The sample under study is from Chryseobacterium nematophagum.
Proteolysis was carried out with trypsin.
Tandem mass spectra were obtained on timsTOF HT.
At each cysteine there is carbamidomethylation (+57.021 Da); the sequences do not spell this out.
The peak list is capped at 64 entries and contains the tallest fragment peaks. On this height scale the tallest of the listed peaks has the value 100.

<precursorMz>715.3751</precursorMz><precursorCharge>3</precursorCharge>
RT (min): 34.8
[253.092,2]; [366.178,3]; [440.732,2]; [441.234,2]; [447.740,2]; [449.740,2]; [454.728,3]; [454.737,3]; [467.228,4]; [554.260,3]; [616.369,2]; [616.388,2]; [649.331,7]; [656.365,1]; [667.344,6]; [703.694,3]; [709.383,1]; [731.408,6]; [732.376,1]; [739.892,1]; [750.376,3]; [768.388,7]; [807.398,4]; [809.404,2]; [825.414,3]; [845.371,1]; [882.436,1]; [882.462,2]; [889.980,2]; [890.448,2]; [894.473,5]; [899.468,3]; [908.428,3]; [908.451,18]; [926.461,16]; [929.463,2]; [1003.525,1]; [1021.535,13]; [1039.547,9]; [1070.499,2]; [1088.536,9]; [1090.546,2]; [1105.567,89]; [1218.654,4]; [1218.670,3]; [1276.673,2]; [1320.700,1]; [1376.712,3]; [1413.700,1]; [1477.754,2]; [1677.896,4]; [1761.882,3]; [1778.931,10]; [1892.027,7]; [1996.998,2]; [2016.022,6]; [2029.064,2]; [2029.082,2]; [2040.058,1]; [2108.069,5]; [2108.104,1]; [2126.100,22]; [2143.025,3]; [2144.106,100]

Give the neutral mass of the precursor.
By the relation M = (m/z − 1.00728) × 3, M is 2143.103 Da.

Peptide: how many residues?
A total of 19 residues.

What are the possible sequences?
N(deam)HLTSLTGTLPNYDNNKLK (confidence 0.99)

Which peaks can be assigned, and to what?
2144.106 -> precursor; 1105.567 -> y9; 908.451 -> b9-H2O; 926.461 -> b9; 1021.535 -> b10-H2O; 1778.931 -> y16; 1039.547 -> b10; 1088.536 -> y9-NH3; 1892.027 -> y17; 768.388 -> b7; 649.331 -> b6-H2O; 667.344 -> b6; 731.408 -> y6; 894.473 -> y7; 1218.654 -> y10; 467.228 -> b4; 807.398 -> b8-H2O; 1677.896 -> y15; 825.414 -> b8; 554.260 -> b5; 1376.712 -> y12; 454.728 -> b9-H2O++; 750.376 -> b7-H2O; 1761.882 -> y16-NH3; 366.178 -> b3; 889.980 -> y16++; 253.092 -> b2; 1477.754 -> y13; 2029.064 -> y18; 447.740 -> y7++; 616.369 -> y5; 1413.700 -> b13

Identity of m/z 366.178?
The peak at m/z 366.178 comes from b3, that is, the first 3 residues (NHL), charge 1+.